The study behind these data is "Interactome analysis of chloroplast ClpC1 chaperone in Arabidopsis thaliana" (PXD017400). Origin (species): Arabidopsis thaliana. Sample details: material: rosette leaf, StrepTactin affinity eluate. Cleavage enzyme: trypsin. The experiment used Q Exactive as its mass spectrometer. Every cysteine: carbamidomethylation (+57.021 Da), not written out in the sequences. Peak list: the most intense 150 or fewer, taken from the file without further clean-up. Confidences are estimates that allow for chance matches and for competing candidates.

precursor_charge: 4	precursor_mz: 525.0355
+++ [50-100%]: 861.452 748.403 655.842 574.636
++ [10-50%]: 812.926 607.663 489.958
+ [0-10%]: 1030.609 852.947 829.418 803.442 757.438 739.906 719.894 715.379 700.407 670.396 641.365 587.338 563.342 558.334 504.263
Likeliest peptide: IYVPEGKPLRDNPNESLR (fairly confident, 90%)
Theoretical neutral mass: 2096.1015 Da | Mass error: +5.4 ppm | Explained intensity: 84% | Bonds covered: 8 of 17 | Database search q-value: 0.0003 | Observed mass: 2096.113 Da | Residues whose order the peaks leave open: I1-Y2, P8-D11, P13-R18
Assigned peaks: 715.38 is y6, 829.42 is y7, 655.84 is y11^2, 719.89 is y12^2, 748.40 is y13^2, 812.93 is y14^2, 861.45 is y15^2, 574.64 is y15^3, 607.66 is y16^3, 852.95 is b15-18^2